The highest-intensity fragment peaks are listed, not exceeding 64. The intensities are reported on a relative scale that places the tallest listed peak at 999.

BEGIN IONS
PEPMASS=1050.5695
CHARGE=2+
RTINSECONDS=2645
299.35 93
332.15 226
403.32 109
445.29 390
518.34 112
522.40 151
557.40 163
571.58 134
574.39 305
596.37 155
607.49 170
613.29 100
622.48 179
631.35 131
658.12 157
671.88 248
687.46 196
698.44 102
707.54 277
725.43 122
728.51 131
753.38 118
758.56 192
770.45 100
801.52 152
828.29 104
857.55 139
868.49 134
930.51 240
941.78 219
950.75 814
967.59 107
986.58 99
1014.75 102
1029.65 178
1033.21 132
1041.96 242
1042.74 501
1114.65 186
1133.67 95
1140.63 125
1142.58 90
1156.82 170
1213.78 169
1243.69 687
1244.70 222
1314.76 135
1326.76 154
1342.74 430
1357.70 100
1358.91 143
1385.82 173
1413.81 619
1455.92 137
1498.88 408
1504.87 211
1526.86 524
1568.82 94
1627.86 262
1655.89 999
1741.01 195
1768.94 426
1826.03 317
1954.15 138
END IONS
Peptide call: AEPSVIRDVFEVAIELGQK [very high]
Mods: none
Chemical formula: C94H154N24O30
Precursor mass error: -0.9 ppm
Matched intensity: 64%
Bond coverage: 13 of 18
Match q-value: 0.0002
Precursor neutral mass: 2099.124 Da
Stretches of unproven order: A1-E2, P3-R7
Assignments:
- y3, 332.15
- y4, 445.29
- y5-NH3, 557.40
- y5, 574.39
- b11++, 622.48
- b12++, 671.88
- y6, 687.46
- b13++, 707.54
- a7, 725.43
- b7, 753.38
- y7, 758.56
- y8, 857.55
- b8, 868.49
- y17++, 950.75
- b9, 967.59
- y9, 986.58
- b10, 1114.65
- y10, 1133.67
- b11, 1243.69
- b11 13C, 1244.70
- a12, 1314.76
- b12, 1342.74
- a13, 1385.82
- b13, 1413.81
- a14, 1498.88
- b14, 1526.86
- b15, 1655.89
- a16, 1741.01
- b16, 1768.94
- b17, 1826.03
- b18, 1954.15

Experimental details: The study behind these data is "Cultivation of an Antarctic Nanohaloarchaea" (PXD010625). Sample details: run type: fraction series; organism: Candidatus Nanohaloarchaeum antarcticus with Halorubrum lacusprofundi (enrichment co-culture); material: cells (whole cell protein extract); extract: SDS-PAGE gel slice, in-gel trypsin digest; fraction: gel slice below 52 kDa. Digestion protease: trypsin. Data acquired on Orbitrap Fusion Lumos. Low-resolution MS/MS; allow 0.5 m/z on fragment masses.